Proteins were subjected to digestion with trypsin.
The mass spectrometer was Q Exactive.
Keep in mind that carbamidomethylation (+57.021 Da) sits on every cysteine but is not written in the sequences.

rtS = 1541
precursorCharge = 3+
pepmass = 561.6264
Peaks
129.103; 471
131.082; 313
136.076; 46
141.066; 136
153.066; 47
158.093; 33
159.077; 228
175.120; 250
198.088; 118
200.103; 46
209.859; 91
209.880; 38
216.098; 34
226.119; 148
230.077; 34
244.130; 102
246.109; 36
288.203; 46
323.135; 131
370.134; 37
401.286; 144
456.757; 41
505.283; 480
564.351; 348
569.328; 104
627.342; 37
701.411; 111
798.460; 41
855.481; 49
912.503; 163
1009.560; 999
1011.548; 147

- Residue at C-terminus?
  R (arginine).

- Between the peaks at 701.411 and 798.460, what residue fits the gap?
  For a gap of 97.049, the match is proline (P), with residue mass 97.053.

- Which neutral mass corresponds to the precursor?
  It comes to 1681.857 Da, via (m/z − 1.00728) × 3.

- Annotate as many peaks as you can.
  175.120 (y1); 288.203 (y2); 401.286 (y3); 564.351 (y4); 701.411 (y5); 798.460 (y6); 855.481 (y7); 912.503 (y8); 456.757 (y8^2); 1009.560 (y9); 505.283 (y9^2); 569.328 (y10^2); 159.077 (b2); 216.098 (b3); 158.093 (y1-17); 141.066 (b2-18); 198.088 (b3-18); 131.082 (a2); 230.077 (internal ND); 244.130 (internal DK); 246.109 (internal SGT); 136.076 (imm(Y))

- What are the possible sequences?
  1. ASGTNDKPGGPHYILR: secure

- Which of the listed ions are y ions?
  y1, y2, y3, y4, y5, y6, y7, y8, y9 and y10.